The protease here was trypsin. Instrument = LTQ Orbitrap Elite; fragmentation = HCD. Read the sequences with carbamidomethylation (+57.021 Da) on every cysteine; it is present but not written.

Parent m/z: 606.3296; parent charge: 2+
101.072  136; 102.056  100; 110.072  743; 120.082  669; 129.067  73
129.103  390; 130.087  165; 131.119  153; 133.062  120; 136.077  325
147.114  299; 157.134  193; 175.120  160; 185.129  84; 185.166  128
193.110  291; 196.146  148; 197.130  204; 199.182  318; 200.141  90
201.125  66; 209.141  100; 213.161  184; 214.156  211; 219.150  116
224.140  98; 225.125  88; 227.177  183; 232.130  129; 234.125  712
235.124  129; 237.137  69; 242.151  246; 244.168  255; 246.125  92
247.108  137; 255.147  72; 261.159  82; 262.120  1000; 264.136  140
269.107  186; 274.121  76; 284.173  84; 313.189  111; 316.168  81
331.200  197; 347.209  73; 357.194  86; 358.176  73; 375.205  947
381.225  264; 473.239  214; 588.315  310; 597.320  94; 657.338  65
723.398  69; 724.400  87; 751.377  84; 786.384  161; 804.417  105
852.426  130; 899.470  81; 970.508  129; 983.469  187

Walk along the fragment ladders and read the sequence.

In neutral form, the 2+ precursor at m/z 606.3296 has a mass of 1210.645 Da.

y series, C-terminal end first, starting from the mass of water plus a proton (19.018):
y1 147.114: +128.096 = K
y2 284.173: +137.059 = H
y3 381.225: +97.052 = P
y5 657.338: +276.113 = a mass that would fit E + F
y6 786.384: +129.046 = E
y7 899.470: +113.086 = L/I
y8 970.508: +71.038 = A
From the final y ion to the whole peptide (MH+): 241.14 = a mass that would fit L/I + Q

In the b series, reading runs from the N-terminus and begins at a proton (1.007):
b2 242.151: +241.144 = a mass that would fit L/I + Q
b3 313.189: +71.038 = A

Reading, N- to C-terminus: <gap 241.144>ALE<gap 276.113>PHK (unresolved stretches are given as masses). I and L are not distinguished.

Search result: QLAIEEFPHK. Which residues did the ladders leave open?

QL weighs 241.143, for the gap of 241.144.
EF weighs 276.111, for the gap of 276.113.
The peptide's calculated mass is 1210.635 Da.

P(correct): 99%
Matched peaks: 101.072 is a(1); 102.056 is imm E; 110.072 is imm H; 120.082 is imm F; 129.103 is y(1)-H2O; 130.087 is y(1)-NH3; 147.114 is y(1); 214.156 is a(2); 224.140 is b(2)-H2O; 225.125 is b(2)-NH3; 242.151 is b(2); 284.173 is y(2); 313.189 is b(3); 381.225 is y(3); 597.320 is parent-H2O^2; 657.338 is y(5); 786.384 is y(6); 899.470 is y(7); 970.508 is y(8)
Another precursor seems to contribute: LIMTYPASTGR/2 at m/z 605.32, with 175.120 is y(1); 227.177 is b(2); 588.315 is y(6); 751.377 is y(7); 852.426 is y(8); 983.469 is y(9)